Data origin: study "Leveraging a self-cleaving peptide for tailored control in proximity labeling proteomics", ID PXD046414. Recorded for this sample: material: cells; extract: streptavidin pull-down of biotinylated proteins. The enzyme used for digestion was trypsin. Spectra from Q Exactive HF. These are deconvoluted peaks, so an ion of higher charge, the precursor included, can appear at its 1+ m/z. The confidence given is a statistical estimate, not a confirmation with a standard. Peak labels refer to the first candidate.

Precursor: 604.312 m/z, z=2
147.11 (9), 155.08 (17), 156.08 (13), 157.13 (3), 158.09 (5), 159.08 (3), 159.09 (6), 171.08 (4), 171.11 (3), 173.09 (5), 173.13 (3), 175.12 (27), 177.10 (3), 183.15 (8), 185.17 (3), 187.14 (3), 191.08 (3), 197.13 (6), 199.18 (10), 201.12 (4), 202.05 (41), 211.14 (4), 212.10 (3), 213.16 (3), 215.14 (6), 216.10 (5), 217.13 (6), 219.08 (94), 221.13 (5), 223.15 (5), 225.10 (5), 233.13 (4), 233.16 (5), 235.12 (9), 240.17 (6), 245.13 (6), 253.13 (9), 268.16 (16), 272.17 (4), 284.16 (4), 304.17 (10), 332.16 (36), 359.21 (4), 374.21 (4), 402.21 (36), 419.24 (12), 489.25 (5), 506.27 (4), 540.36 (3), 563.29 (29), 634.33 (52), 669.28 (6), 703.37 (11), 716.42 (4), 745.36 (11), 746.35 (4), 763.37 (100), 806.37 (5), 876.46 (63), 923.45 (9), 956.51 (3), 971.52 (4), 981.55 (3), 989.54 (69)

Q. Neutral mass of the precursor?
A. Take the m/z, subtract 1.00728, multiply what remains by 2, and you get 1206.609 Da.

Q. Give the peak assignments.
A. y1 = 175.12; y3 = 419.24; y4 = 506.27; y5 = 563.29; y6 = 634.33; y7 = 763.37; y8 = 876.46; y9 = 989.54; b2 = 219.08; b3 = 332.16; y1-NH3 = 158.09; y3-NH3 = 402.21; y4-NH3 = 489.25; y7-H2O = 745.36; y7-NH3 = 746.35; y9-H2O = 971.52; b2-CH4SO = 155.08; b3-CH4SO = 268.16; a2 = 191.08; a3 = 304.17; int. AGS = 216.10; int. PF-CO = 217.13; int. PF = 245.13

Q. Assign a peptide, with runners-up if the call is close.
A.
  AM(+15.99)LIEAGSPFR | 99%

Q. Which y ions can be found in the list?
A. y1, y3, y4, y5, y6, y7, y8 and y9.

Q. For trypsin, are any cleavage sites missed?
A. Missed sites: 0.

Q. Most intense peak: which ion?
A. The ion observed at m/z 763.37 is y7. It represents the last 7 residues (EAGSPFR), charge 1+.